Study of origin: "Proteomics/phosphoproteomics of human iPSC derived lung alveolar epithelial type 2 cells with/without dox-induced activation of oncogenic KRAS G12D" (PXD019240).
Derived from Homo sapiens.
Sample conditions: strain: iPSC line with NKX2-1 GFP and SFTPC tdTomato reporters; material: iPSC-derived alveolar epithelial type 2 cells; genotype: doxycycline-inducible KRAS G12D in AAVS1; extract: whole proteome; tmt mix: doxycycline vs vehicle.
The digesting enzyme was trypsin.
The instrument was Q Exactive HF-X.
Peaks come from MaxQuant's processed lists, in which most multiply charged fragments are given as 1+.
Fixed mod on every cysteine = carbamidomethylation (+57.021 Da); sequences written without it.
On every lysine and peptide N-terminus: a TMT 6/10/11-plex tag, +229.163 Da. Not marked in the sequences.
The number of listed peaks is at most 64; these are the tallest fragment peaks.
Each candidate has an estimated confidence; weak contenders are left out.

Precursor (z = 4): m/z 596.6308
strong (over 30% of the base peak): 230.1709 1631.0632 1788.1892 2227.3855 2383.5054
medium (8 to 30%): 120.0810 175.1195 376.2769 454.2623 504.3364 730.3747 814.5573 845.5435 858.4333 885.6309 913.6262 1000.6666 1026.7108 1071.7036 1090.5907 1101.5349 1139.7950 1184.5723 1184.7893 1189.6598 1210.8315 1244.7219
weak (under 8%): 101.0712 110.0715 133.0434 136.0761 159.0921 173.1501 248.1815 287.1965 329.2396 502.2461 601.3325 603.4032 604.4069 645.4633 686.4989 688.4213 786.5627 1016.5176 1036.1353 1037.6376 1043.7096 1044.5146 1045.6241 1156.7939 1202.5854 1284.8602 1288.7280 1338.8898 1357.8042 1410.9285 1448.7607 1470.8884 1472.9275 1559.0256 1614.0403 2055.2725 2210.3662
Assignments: 101.0712 [immonium Q]; 175.1195 [y1]; 230.1709 [whole tag]; 329.2396 [b1]; 645.4633 [y3]; 686.4989 [b2]; 786.5627 [a3]; 814.5573 [b3]; 845.5435 [y5]; 885.6309 [a4]; 913.6262 [b4]; 1026.7108 [b5]; 1045.6241 [y7]; 1139.7950 [b6]; 1210.8315 [b7]; 1244.7219 [y9]; 1338.8898 [b8]; 1357.8042 [y10]; 1470.8884 [y11]; 2055.2725 [y14]; 2383.5054 [prec]
Best match: VKQVLLAQAEAEKIR [almost certain]
Mods: only the fixed ones; Theoretical neutral mass: 2382.4931 Da; Mass error: +0.4 ppm; Share of listed intensity explained: 35%; Backbone bonds with an ion: 11 of 14; Protein match: Flotillin-2 (FLOT2, Q14254); Protein's organism: Homo sapiens; Order not fixed by the main ion series: A9-E10, A11-E12, K13-I14